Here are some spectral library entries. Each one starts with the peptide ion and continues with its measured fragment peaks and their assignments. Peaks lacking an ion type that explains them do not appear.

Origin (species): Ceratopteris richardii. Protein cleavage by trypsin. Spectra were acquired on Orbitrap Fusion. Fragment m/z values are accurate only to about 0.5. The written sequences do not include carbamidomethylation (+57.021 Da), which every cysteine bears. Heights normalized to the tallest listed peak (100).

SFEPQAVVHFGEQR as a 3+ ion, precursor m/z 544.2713
207.13 14 a2
235.11 14 b2
364.09 12 b3
365.19 2 b3 isotope
436.91 4 y7++
486.33 3 y8++
521.74 2 y9++
634.47 100 y11++
690.02 10 y12-H2O++
699.02 66 y12++
Est. probability: 0.99

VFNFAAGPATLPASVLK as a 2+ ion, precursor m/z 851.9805
562.27 6 b5-NH3
579.27 10 b5
614.40 29 y6
615.37 6 y6 isotope
633.25 17 b6-NH3
634.23 6 b6-NH3 isotope
650.32 18 b6
690.30 26 b7-NH3
691.41 8 b7-NH3 isotope
707.31 15 b7
727.47 10 y7
828.47 8 y8
996.55 75 y10
997.54 37 y10 isotope
1053.56 100 y11
1054.60 44 y11 isotope
1071.62 9 b11-H2O
1072.53 10 b11-NH3
1089.55 11 b11
1090.53 7 b11 isotope
1124.62 52 y12
1125.64 26 y12 isotope
1195.64 24 y13
1196.62 11 y13 isotope
Est. probability: 0.99